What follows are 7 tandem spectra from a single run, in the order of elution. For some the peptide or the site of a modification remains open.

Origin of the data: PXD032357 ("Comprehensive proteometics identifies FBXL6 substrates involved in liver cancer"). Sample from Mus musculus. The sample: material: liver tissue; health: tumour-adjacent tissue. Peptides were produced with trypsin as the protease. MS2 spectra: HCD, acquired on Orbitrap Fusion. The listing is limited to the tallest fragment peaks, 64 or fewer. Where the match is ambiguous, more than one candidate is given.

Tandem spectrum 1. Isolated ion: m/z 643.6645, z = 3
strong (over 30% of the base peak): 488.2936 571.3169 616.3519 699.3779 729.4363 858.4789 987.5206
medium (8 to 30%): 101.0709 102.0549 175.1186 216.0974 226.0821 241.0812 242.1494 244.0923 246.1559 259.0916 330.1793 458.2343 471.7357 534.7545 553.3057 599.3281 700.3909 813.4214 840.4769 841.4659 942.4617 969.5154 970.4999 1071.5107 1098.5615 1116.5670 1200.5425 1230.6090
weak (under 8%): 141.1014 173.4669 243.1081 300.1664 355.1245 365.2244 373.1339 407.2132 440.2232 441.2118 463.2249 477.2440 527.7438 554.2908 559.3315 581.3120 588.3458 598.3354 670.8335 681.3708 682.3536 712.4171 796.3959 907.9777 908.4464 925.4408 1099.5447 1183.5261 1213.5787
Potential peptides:
1) K[GG]SQLQNEEELQK[GG]AR (doubtful, 30%)
Neutral mass: 1927.972 Da
Peak assignments: y4 616.35, y6 858.48, y5 729.44, y7 987.52, y3 488.29, b5 699.38, b4 571.32, y2 246.16, b3 458.23, y9 1230.61, y1 175.12, imm E 102.05, y8 1116.57, b6 813.42, b9 1200.54, b7 942.46, int. EE 259.09, y7-H2O 969.52, int. SQ 216.10, int. NE 244.09, y4-NH3 599.33, b8 1071.51, int. QL 242.15, imm Q 101.07, int. NE-H2O 226.08, y7-NH3 970.50, int. EE-H2O 241.08, b4-H2O 553.31, b7++ 471.74, y8-H2O 1098.56, b2 330.18, b3-H2O 440.22, b5-NH3 682.35, b7-NH3 925.44, y5++ 365.22, b6-NH3 796.40, y9-NH3 1213.58, b4-NH3 554.29, b9-NH3 1183.53, int. NEE 373.13, b6++ 407.21, y10-H2O++ 670.83, y4-NH3++ 300.17, int. QN 243.11, b3-NH3 441.21, int. NEE-H2O 355.12, y8-NH3 1099.54, b7-NH3++ 463.22, b8-NH3++ 527.74, b5-H2O 681.37

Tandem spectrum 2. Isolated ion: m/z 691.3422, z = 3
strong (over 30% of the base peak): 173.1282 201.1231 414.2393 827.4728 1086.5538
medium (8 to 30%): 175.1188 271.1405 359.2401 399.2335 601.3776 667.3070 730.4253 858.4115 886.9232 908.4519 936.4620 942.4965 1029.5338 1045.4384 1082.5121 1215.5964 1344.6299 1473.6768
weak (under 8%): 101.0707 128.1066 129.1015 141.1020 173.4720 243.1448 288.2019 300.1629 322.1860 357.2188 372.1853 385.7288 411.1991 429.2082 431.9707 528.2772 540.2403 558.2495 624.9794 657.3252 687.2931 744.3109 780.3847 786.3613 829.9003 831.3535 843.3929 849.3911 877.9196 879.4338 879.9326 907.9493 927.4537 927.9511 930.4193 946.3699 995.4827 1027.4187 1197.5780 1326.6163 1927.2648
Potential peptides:
1) TVVGK[GG]EEEGSDPEK[GG]ALR (fairly confident, 90%)
Error: -6.5 ppm
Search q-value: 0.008
Neutral mass: 2071.005 Da
Peak assignments: a2 173.13, y6 827.47, b2 201.12, y6++ 414.24, y9 1086.55, y15++ 936.46, y10 1215.60, y14++ 886.92, y11 1344.63, y12 1473.68, y4 601.38, y7 942.50, int. VGK[GG] 399.23, y1 175.12, y8 1029.53, y5 730.43, y3 359.24, y13++ 858.41, y15-NH3++ 927.95, int. VGK[GG]E 528.28, y14-H2O++ 877.92, y2 288.20, int. K[GG]E 372.19, int. GK[GG]E 429.21, y15-H2O++ 927.45, int. GK[GG]EE 558.25, int. GK[GG]E-H2O 411.20, y11-H2O 1326.62, y10-H2O 1197.58

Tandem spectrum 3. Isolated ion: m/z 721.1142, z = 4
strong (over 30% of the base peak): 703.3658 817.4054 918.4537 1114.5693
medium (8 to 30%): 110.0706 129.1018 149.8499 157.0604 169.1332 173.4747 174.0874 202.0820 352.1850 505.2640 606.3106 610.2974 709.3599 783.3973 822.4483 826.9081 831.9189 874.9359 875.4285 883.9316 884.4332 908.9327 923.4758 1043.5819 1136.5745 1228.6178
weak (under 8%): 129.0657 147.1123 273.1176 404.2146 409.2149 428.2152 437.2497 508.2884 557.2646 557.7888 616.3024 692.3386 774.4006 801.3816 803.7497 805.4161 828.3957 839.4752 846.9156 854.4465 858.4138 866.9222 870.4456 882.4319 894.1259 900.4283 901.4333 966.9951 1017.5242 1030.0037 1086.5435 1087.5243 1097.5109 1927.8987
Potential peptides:
1) NSASLHVLK[GG]TDEDKNPVTNPTTQEK selected as M+1 (fairly confident, 95%)
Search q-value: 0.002
Neutral mass: 2880.428 Da (M+1 peak)
Peak assignments: y6 703.37, y8 918.45, y10 1114.57, y7 817.41, b15++ iso1 884.43, b2 202.08, a2 174.09, y6++ 352.19, b15-NH3++ 875.43, b15++ 883.93, y4 505.26, y5 606.31, b7 709.36, b14++ 826.91, y1-H2O 129.10, b8 822.45, y11 1228.62, y16++ 908.93, imm H 110.07, b15-H2O++ 874.94, b6 610.30, y8-NH3 901.43, y10++ 557.79, y18++ 1086.54, y17++ 1030.00, y3 404.21, int. SLHV 437.25, y1 147.11, b8-NH3 805.42, y15++ 858.41, int. PTTQ 428.22, y9 1017.52, b3 273.12, b7-NH3 692.34

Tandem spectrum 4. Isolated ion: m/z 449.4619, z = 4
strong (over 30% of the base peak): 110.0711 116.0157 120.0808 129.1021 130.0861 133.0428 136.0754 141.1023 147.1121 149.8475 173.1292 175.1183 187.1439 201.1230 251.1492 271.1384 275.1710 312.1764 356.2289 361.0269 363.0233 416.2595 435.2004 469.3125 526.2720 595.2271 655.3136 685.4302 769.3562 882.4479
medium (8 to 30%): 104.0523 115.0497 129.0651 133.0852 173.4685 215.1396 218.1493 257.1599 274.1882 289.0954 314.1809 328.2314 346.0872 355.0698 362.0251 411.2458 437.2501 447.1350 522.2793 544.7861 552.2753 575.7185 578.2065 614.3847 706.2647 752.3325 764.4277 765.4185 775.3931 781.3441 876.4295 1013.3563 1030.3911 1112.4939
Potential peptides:
1) AK[GG]SLLHC[Carbamidomethyl]FQC[Carbamidomethyl]C[Carbamidomethyl]GAK selected as M+1 (confident, 99%)
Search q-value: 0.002
Neutral mass: 1793.818 Da (M+1 peak)
Peak assignments: y1-H2O 129.10, imm H 110.07, y3 275.17, imm C(cam) 133.04, y4 435.20, imm F 120.08, y1-NH3 130.09, y1 147.11, y5 595.23, y2-NH3 201.12, y8 1030.39, y6-NH3 706.26, y2 218.15, y8-NH3 1013.36, y3-H2O 257.16, b2 314.18, y5-NH3 578.21, int. C[Carbamidomethyl]GA 289.10, y9-NH3++ 575.72

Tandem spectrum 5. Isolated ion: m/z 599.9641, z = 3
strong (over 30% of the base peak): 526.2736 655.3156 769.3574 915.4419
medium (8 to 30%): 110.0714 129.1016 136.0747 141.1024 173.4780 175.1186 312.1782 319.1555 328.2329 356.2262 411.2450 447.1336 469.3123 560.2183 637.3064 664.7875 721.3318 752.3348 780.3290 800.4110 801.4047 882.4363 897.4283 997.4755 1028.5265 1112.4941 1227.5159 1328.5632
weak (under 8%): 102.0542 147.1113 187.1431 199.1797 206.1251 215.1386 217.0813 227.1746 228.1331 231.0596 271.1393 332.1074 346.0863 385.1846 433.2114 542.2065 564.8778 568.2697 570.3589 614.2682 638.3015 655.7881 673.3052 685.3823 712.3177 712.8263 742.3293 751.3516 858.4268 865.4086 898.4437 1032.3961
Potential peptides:
1) K[GG]LLTDDDLNEDVHR selected as M+1 (confident, 99%)
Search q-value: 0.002
Neutral mass: 1796.870 Da (M+1 peak)
Peak assignments: y6 769.36, b7 915.44, y5 655.32, y4 526.27, y3 411.25, y1 175.12, b3 469.31, y2 312.18, y6-NH3 752.33, a2 328.23, b2 356.23, y10 1227.52, imm H 110.07, y7 882.44, y5-H2O 637.31, y12++ 721.33, b7-H2O 897.43, b8 1028.53, y11++ 664.79, y8 997.48, int. TDDD 447.13, y9 1112.49, b6 800.41, y5-H2O++ 319.16, y11 1328.56, y6++ 385.18, int. TDD 332.11, int. LL-CO 199.18, b5 685.38, int. LT 215.14, int. LT-CO 187.14, y12-NH3++ 712.83, int. DD 231.06, b4 570.36, y12-H2O++ 712.32, y6-H2O 751.35, int. LL 227.17, y7-NH3++ 433.21, int. TD 217.08, y7-NH3 865.41, y3++ 206.13, y10++ 614.27, imm E 102.05, int. LN 228.13, y11-H2O++ 655.79, int. DDD 346.09

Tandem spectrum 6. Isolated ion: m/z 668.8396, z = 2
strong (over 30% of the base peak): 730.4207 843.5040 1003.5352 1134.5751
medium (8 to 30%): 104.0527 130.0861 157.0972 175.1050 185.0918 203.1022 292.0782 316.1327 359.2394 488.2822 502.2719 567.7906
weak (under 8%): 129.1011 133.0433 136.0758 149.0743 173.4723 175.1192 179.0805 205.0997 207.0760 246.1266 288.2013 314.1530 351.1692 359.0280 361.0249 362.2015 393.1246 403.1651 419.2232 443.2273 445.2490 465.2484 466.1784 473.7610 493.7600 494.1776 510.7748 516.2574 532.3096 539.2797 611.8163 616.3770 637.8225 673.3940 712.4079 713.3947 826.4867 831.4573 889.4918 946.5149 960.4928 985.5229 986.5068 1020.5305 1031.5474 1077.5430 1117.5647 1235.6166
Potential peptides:
1) TTMC[Carbamidomethyl]IK[GG]EALR (confident, 99%)
Error: +0.6 ppm
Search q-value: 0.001
Neutral mass: 1335.665 Da
Peak assignments: y7 1003.54, y5 730.42, y8 1134.58, y6 843.50, y4 488.28, b2 203.10, a2 175.11, imm M 104.05, b2-H2O 185.09, y3 359.24, int. MC[Carbamidomethyl] 292.08, y7++ 502.27, y8++ 567.79, b3-H2O 316.13, y1 175.12, y2 288.20, b4 494.18, int. C[Carbamidomethyl]IK[GG] 516.26, y7-NH3 986.51, imm C(cam) 133.04, y7-NH3++ 493.76, y7-H2O 985.52, y9 1235.62, y5-NH3 713.39, int. K[GG]EA 443.23, int. TMC[Carbamidomethyl] 393.12, a4 466.18, y5-H2O 712.41

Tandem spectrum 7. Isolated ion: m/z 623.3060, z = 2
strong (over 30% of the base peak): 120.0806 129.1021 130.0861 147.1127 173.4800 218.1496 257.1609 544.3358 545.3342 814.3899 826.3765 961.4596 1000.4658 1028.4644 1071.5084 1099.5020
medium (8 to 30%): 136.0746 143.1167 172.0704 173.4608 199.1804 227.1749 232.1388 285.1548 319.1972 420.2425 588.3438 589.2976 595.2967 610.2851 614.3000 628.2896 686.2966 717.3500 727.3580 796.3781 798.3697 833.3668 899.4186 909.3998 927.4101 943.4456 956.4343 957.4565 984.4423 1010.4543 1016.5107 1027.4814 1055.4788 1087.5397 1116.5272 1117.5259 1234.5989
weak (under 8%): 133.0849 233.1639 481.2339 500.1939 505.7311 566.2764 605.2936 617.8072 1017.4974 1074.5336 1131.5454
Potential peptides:
1) GGGLFSVGETTAK with a sodium ion in place of a proton (+21.982 Da); the site is not settled (fairly confident, 90%)
Neutral mass: 1244.597 Da
Peak assignments: y9 961.46, y8 814.39, a12 1071.51, y1 147.11, a11 1000.47, b11 1028.46, a4 257.16, b12 1099.50, y1-H2O 129.10, b9 826.38, y1-NH3 130.09, imm F 120.08, y2 218.15, b10 927.41, b11-H2O 1010.45, y7 727.36, y6 628.29, y9-H2O 943.45, b4 285.15, y8-H2O 796.38, a10 899.42, b3 172.07, b10-H2O 909.40, parent-H2O++ 614.30, a9 798.37, y3 319.20, y6-H2O 610.29, y4 420.24, y9++ 481.23, y10 1074.53